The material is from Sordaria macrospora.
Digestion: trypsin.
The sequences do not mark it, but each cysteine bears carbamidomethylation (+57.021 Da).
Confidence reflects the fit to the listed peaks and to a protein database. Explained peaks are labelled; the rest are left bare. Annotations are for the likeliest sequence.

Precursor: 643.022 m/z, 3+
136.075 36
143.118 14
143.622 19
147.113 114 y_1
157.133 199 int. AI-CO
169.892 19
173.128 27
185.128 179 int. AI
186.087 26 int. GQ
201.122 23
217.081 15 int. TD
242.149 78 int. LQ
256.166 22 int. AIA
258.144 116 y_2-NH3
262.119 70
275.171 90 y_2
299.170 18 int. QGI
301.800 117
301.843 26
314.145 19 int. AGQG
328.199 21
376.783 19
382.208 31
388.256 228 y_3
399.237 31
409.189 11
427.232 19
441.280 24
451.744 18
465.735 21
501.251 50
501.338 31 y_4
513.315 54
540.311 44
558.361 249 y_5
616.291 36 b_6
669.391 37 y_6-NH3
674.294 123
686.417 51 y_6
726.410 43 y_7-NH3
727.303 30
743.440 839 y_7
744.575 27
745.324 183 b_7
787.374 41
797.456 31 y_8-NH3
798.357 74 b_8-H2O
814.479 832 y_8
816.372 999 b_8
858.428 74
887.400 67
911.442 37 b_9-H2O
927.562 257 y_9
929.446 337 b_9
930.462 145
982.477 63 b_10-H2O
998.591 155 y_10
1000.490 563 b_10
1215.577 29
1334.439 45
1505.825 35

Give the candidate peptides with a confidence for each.
AAKTDEEAIAIAGQGILQK
Reliability: firm
Next best: none in contention

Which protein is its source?
Polyketide synthase protein (SMACR_07685, A0A8S8ZY07), residues 2276 to 2294.